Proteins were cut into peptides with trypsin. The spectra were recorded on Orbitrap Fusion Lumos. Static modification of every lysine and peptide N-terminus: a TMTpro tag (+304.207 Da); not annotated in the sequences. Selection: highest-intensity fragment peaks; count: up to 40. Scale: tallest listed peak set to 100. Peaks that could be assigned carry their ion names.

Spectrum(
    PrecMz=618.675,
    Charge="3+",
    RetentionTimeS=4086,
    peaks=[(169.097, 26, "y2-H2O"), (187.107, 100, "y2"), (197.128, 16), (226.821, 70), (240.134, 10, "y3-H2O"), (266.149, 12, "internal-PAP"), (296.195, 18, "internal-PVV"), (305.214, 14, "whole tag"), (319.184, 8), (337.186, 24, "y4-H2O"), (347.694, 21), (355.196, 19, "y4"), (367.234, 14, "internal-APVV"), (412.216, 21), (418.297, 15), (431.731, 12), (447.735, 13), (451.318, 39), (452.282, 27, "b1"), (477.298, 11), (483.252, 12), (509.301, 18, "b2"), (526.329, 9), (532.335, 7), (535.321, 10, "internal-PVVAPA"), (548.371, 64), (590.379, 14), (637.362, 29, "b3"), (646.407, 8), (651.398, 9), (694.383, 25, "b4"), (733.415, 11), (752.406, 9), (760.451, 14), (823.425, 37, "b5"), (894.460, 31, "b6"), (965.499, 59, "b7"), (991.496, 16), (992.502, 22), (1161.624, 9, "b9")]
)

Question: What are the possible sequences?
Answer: FGQGEAAPVVAPAPAPA
ID confidence: almost certain, 99%

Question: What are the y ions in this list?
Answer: y2 and y4.